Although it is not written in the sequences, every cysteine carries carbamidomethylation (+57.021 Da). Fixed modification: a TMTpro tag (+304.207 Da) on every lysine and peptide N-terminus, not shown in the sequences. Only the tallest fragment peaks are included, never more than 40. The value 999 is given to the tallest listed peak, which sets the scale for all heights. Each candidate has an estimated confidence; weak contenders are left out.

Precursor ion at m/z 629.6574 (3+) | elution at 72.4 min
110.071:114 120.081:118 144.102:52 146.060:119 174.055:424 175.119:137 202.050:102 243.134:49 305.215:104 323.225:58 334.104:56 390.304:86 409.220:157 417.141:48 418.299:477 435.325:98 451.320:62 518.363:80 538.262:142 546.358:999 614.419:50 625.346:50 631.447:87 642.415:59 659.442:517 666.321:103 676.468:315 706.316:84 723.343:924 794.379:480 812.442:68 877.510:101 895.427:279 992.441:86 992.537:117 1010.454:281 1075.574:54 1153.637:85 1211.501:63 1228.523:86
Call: LQIW[Dioxidation]DTAGQESFR, 0.90
PTMs: dioxidation on W4
Theoretical neutral mass: 1885.9495 Da
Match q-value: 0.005
Observed mass: 1885.950 Da
Order not shown by the fragments: S11-F12
Peak annotations: b2 = 546.358 | y6 = 723.343 | b3 = 659.442 | y7 = 794.379 | b1 = 418.299 | y9 = 1010.454 | y8 = 895.427 | y3 = 409.220 | y4 = 538.262 | y1 = 175.119 | imm F = 120.081 | b5 = 992.537 | whole tag = 305.215 | y5 = 666.321 | b4 = 877.510 | a3 = 631.447 | y9-18 = 992.441 | a1 = 390.304 | y10 = 1228.523 | y6-17 = 706.316 | a2 = 518.363 | y10-17 = 1211.501 | b3-17 = 642.415 | W[Dioxidation]D internal = 334.104 | b6-18 = 1075.574

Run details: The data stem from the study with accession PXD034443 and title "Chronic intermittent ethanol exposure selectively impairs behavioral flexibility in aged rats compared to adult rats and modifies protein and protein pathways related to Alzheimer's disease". The sample originates from Rattus norvegicus. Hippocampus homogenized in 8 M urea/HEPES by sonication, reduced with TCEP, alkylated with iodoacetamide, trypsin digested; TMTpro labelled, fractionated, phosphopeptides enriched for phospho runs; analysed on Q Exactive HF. Conditions of this sample: material: hippocampus; time: aged (70 weeks old at start); tmt mix: ethanol gavage and water gavage rats; fraction: 6. The digest was prepared with trypsin. Mass spectrometer: Q Exactive HF.